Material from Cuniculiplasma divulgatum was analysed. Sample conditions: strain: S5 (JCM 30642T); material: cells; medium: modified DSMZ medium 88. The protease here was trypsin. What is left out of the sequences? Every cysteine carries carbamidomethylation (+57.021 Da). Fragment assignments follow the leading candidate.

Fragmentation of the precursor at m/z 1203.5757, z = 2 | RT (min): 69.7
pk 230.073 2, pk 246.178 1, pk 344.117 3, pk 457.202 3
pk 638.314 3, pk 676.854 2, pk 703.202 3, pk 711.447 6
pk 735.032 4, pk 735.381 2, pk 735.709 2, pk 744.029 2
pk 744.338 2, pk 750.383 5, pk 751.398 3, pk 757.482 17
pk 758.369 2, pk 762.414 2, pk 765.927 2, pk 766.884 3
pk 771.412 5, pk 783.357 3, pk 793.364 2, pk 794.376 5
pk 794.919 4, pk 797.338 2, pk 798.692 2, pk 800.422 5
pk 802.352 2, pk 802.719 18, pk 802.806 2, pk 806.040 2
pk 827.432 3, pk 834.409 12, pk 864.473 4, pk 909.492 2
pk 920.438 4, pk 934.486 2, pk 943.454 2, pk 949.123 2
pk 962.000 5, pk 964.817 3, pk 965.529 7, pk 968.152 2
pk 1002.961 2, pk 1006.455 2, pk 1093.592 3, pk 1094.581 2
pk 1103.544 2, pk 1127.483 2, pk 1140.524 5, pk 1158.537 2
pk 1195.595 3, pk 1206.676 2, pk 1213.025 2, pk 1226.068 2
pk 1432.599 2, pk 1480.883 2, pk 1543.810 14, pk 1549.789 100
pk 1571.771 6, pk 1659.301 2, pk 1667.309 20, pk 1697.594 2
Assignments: 920.44 -> y8 | 1140.52 -> y10 | 802.35 -> y7-17
Candidates: {"IATDSLQIFGGYGYTTDLDAER": 0.60}
Measured neutral mass: 2405.137 Da